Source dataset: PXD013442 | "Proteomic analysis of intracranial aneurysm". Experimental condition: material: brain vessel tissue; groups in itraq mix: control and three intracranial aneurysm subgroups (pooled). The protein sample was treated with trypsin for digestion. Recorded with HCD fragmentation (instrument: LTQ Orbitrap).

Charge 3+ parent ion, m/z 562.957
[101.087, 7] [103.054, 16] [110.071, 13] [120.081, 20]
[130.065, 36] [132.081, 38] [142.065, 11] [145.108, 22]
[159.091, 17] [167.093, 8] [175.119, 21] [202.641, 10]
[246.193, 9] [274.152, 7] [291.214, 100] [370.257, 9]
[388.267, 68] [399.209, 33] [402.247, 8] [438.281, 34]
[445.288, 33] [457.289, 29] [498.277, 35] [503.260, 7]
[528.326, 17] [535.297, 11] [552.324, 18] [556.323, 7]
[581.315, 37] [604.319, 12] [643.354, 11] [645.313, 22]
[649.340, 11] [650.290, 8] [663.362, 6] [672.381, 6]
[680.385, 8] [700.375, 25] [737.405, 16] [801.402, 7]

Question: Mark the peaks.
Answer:
175.12 y1 +R
399.21 y3 +SH
498.28 y4 +V
645.31 y5 +M[Oxidation]
801.40 y7 +GV
457.29 b3 +[iTRAQ4plex]-LAQ
528.33 b4 +A
643.35 b5 +N[Deamidated]
700.38 b6 +G
581.32 y5-CH4SO
680.39 y6-CH4SO
737.41 y7-CH4SO
672.38 a6
110.07 H immonium
159.09 W immonium
145.11 tag ion

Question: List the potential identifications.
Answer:
#1 [iTRAQ4plex]-LAQAN[Deamidated]GWGVM[Oxidation]VSHR (confidence 99%)

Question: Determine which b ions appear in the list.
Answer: b3, b4, b5 and b6.

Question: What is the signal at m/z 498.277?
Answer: m/z 498.277 is assigned as y4, that is, the last 4 residues (VSHR), charge 1+.

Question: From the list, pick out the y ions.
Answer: y1, y3, y4, y5 and y7.